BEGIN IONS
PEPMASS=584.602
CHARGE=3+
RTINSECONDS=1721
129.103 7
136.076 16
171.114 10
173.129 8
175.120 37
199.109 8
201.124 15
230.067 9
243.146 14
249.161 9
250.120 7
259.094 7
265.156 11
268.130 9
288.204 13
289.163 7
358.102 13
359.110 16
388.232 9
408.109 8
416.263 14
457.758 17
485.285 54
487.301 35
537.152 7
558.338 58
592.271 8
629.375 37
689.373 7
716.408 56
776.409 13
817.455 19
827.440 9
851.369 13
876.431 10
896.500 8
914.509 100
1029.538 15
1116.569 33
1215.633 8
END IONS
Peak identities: 175.120 (y1 +R), 288.204 (y2 +L), 416.263 (y3 +Q), 487.301 (y4 +A), 558.338 (y5 +A), 629.375 (y6 +A), 716.408 (y7 +S), 817.455 (y8 +T), 914.509 (y9 +P), 457.758 (y9^2), 1029.538 (y10 +D), 1116.569 (y11 +S), 1215.633 (y12 +V), 408.109 (b3 +M(diox)DE), 537.152 (b4 +E), 896.500 (y9-H2O), 171.114 (internal-PT-CO), 199.109 (internal-PT), 259.094 (internal-EE)
Suggested sequence: M(diox)DEEVSDPTSAAAQLR - probable, 85% or something unlisted - outside chance, 15%
Modified residues: dioxidation on M1
Calculated mass: 1750.7680 Da
Explained intensity: 65%
Protein match: UV-stimulated scaffold protein A (UVSSA, Q2YD98)
Residues: 450-465
Organism: Homo sapiens

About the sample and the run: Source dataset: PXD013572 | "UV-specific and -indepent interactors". Biological source: Homo sapiens. Enzymatic digestion was performed using trypsin. Data were collected with HCD fragmentation on Q Exactive.